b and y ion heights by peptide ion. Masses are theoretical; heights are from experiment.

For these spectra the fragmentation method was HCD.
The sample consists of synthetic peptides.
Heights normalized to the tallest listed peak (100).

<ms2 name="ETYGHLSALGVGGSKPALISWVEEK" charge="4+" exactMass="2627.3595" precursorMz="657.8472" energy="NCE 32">
<mz_values>147.11 203.10 231.10 276.16 389.19 405.20 504.27 515.25 586.32 588.24 650.37 690.35 701.33 722.40 750.91 777.38 788.36 800.44 828.95 859.39 869.96 885.49 890.46 972.48 1003.55 1029.50 1074.58 1112.59 1171.64</mz_values>
<intensity_values>17 15 4 18 5 18 31 4 12 8 12 27 11 8 100 67 9 16 56 27 6 5 20 9 7 40 7 7 65</intensity_values>
<ann>"y1" "y3 2+" "b2" "y2" "y6 2+" "y3" "y4" "b10 2+" "y10 2+" "b5" "y11 2+" "y5" "b6" "y13 2+" "y14 2+" "y6" "b7" "y15 2+" "y16 2+" "b8" "b18 2+" "y17 2+" "y7" "b9" "y8" "b10" "y9" "b22 2+" "y10"</ann>
</ms2>

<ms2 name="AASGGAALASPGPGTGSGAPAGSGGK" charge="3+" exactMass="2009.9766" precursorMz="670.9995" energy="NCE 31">
<mz_values>143.08 147.11 204.13 230.11 261.16 287.15 344.16 348.19 405.21 415.19 476.25 486.23 502.24 550.77 573.30 579.28 599.31 627.81 644.34 670.35 701.36 757.38 763.38 788.39 845.41 911.46 946.46 1003.48 1100.53 1157.55 1254.61</mz_values>
<intensity_values>18 9 6 10 10 13 23 7 18 24 7 28 2 61 90 31 24 100 15 11 38 13 4 29 55 8 13 13 11 16 9</intensity_values>
<ann>"b2" "y1" "y2" "b3" "y3" "y7 2+" "b5" "y4" "y5" "b6" "y6" "b7" "y13 2+" "y14 2+" "y7" "y15 2+" "b8" "y16 2+" "y8" "b9" "y9" "b10" "y19 2+" "y10" "y11" "b12" "y12" "y13" "y14" "y15" "y16"</ann>
</ms2>

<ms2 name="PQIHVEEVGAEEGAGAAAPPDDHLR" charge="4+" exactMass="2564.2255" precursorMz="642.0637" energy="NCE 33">
<mz_values>175.12 226.12 238.63 288.20 328.16 339.20 352.69 376.69 417.21 425.21 425.26 459.56 460.73 466.75 476.26 495.26 496.25 530.77 531.77 540.29 575.33 595.30 595.80 655.32 659.82 688.33 688.83 704.37 723.85 752.36 752.37 787.88 788.87 817.38 823.39 823.40 833.42 849.42 920.46 932.48 989.51 991.50 1060.54 1062.53 1119.55 1170.56 1189.58 1190.59</mz_values>
<intensity_values>7 10 1 2 6 4 8 15 19 93 10 4 6 5 7 16 4 10 3 10 8 16 10 5 8 30 20 9 5 51 51 3 2 3 4 4 15 100 19 10 8 13 7 3 4 2 5 3</intensity_values>
<ann>"y1" "b2" "b4 2+" "y2" "y5 2+" "b3" "b6 2+" "y6 2+" "b7 2+" "y7 2+" "y3" "y14 3+" "y8 2+" "b8 2+" "b4" "b9 2+" "y9 2+" "b10 2+" "y10 2+" "y4" "b5" "b11 2+" "y12 2+" "y5" "b12 2+" "b13 2+" "y14 2+" "b6" "b14 2+" "b15 2+" "y6" "b16 2+" "y16 2+" "y17 2+" "b17 2+" "y24 3+" "b7" "y7" "y8" "b8" "b9" "y9" "b10" "y10" "y11" "y23 2+" "b11" "y12"</ann>
</ms2>

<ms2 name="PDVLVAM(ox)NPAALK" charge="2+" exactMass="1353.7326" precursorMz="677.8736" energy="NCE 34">
<mz_values>147.11 213.09 260.20 312.16 331.23 380.70 402.27 416.22 425.24 465.76 499.32 522.30 524.31 595.34 613.37 742.38 760.40 831.44 856.42 930.51 1024.51 1043.59 1095.55 1142.66 1257.69</mz_values>
<intensity_values>7 100 6 99 6 1 1 1 26 1 17 1 4 2 5 1 5 17 2 13 1 7 1 2 2</intensity_values>
<ann>"y1" "b2" "y2" "b3" "y3" "y7 2+" "y4" "y8 2+" "b4" "y9 2+" "y5" "y10 2+" "b5" "b6" "y6" "b7" "y7" "y8" "b8" "y9" "b10" "y10" "b11" "y11" "y12"</ann>
</ms2>

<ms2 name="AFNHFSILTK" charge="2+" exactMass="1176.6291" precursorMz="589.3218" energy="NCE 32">
<mz_values>147.11 219.11 248.16 333.16 352.66 361.24 409.20 423.25 465.75 470.21 474.33 480.27 516.27 553.80 561.36 617.28 704.32 708.43 817.40 845.49 930.48 959.53 1031.53 1106.60</mz_values>
<intensity_values>63 33 100 6 1 29 1 43 1 25 8 60 5 28 31 29 34 57 39 35 29 31 6 1</intensity_values>
<ann>"y1" "b2" "y2" "b3" "b6 2+" "y3" "b7 2+" "y7 2+" "b8 2+" "b4" "y4" "y8 2+" "b9 2+" "y9 2+" "y5" "b5" "b6" "y6" "b7" "y7" "b8" "y8" "b9" "y9"</ann>
</ms2>

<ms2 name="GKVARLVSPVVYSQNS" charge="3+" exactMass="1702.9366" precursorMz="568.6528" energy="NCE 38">
<mz_values>106.05 186.12 220.09 256.67 285.19 313.21 348.15 356.23 362.75 406.26 435.18 454.79 504.32 512.33 553.86 625.41 635.39 678.90 724.48 811.51 908.57 1007.64 1106.70 1269.77</mz_values>
<intensity_values>22 29 35 3 8 2 3 2 6 17 1 89 100 9 54 11 8 2 27 28 3 58 33 2</intensity_values>
<ann>"y1" "b2" "y2" "b5 2+" "b3" "b6 2+" "y3" "b4" "b7 2+" "b8 2+" "y4" "b9 2+" "b10 2+" "b5" "b11 2+" "b6" "b12 2+" "b13 2+" "b7" "b8" "b9" "b10" "b11" "b12"</ann>
</ms2>

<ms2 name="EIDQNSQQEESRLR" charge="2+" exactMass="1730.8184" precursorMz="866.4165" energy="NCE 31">
<mz_values>175.12 243.13 288.20 486.22 523.27 531.34 566.79 623.81 660.38 687.84 745.35 801.90 1201.50 1444.63 1557.71</mz_values>
<intensity_values>10 1 4 1 1 7 2 3 4 100 6 14 1 2 3</intensity_values>
<ann>"y1" "b2" "y2" "b4" "y8 2+" "y4" "y9 2+" "y10 2+" "y5" "y11 2+" "y12 2+" "y13 2+" "b10" "b12" "b13"</ann>
</ms2>

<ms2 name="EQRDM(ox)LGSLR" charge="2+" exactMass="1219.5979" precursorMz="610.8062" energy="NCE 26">
<mz_values>175.12 288.20 432.26 529.24 546.28 692.38 807.40 1046.49</mz_values>
<intensity_values>16 4 3 21 100 14 3 8</intensity_values>
<ann>"y1" "y2" "y4" "b4" "y9 2+" "y6" "y7" "b9"</ann>
</ms2>

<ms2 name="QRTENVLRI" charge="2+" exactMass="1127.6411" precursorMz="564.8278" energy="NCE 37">
<mz_values>132.10 285.17 288.20 315.15 401.29 499.28 500.36 500.80 515.26 614.40 629.30 728.37 743.44 841.45 844.49</mz_values>
<intensity_values>12 11 15 10 13 100 12 8 11 28 48 50 12 38 52</intensity_values>
<ann>"y1" "b2" "y2" "b5 2+" "y3" "b8 2+" "y4" "y8 2+" "b4" "y5" "b5" "b6" "y6" "b7" "y7"</ann>
</ms2>